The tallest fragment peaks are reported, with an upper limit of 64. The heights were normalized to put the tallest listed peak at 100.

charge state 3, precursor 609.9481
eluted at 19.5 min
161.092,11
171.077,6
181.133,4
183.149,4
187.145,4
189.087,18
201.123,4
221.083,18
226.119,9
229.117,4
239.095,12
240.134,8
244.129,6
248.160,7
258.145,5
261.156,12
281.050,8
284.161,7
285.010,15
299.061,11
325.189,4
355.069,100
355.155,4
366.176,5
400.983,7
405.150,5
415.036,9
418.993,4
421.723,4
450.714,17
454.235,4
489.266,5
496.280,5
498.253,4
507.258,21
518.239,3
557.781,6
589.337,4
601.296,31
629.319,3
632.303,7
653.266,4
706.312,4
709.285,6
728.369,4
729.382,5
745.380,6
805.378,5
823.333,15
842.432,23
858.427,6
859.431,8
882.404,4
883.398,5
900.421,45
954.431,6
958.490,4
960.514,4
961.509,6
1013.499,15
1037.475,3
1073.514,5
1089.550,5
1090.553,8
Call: DIHNDNNYPLNENQK
Probability: 90%
Mods: none; Elemental formula: C76H114N24O29; Calculated monoisotopic mass: 1826.8184 Da; Mass error: +2.2 ppm; Matched intensity: 14%; Backbone bonds with an ion: 7 of 14; Neutral mass: 1826.822 Da
Fragment matches: 632.303: y5 | 745.380: y6 | 842.432: y7 | 421.723: y7++ | 229.117: b2 | 366.176: b3 | 709.285: b6 | 355.155: b6++ | 823.333: b7 | 258.145: y2-NH3 | 728.369: y6-NH3 | 201.123: a2

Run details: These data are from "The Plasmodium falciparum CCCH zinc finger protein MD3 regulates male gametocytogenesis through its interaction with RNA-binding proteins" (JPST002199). Sample conditions: organism: Plasmodium falciparum. Digestion protease: trypsin. Precursor fragmentation: HCD.